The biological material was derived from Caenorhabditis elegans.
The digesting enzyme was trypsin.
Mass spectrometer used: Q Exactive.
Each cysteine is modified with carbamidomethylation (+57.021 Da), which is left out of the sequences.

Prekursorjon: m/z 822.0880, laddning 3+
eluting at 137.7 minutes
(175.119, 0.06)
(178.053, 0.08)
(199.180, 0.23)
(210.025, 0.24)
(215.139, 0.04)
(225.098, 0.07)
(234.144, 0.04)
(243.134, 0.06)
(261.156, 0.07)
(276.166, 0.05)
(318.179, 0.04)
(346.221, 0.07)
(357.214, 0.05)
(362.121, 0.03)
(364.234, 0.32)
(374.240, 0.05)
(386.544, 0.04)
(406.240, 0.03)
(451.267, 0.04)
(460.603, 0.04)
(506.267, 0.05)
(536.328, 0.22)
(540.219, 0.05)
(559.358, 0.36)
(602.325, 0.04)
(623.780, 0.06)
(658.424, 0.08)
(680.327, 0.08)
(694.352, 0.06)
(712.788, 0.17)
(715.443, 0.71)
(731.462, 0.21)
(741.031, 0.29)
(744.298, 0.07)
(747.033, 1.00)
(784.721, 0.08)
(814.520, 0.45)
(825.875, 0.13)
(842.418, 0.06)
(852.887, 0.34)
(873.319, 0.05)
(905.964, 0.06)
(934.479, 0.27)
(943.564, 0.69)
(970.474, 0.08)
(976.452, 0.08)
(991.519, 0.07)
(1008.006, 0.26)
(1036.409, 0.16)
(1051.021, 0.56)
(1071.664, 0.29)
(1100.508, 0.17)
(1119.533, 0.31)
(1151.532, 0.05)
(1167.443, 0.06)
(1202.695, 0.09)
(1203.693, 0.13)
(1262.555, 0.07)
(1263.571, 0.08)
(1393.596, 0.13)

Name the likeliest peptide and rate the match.
LIHSENFEEYMKEVGVGLITR, very strong, 99%

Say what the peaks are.
175.119 = y1 | 199.180 = a2 | 215.139 = internal-IT | 225.098 = internal-HS | 276.166 = y2 | 346.221 = b3-H2O | 357.214 = internal-KEV | 364.234 = b3 | 451.267 = b4 | 536.328 = y10^2+ | 559.358 = y5 | 658.424 = y6 | 694.352 = b6 | 715.443 = y7 | 814.520 = y8 | 825.875 = b13^2+ | 934.479 = y16-NH3^2+ | 943.564 = y9 | 970.474 = b8 | 1051.021 = y18^2+ | 1071.664 = y10 | 1119.533 = y19^2+ | 1202.695 = y11 | 1262.555 = b10 | 1393.596 = b11

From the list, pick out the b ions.
b3, b4, b6, b8, b10, b11 and b13.

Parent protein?
Fatty acid-binding protein homolog 6 (lbp-6, O01812), residues 11 to 31.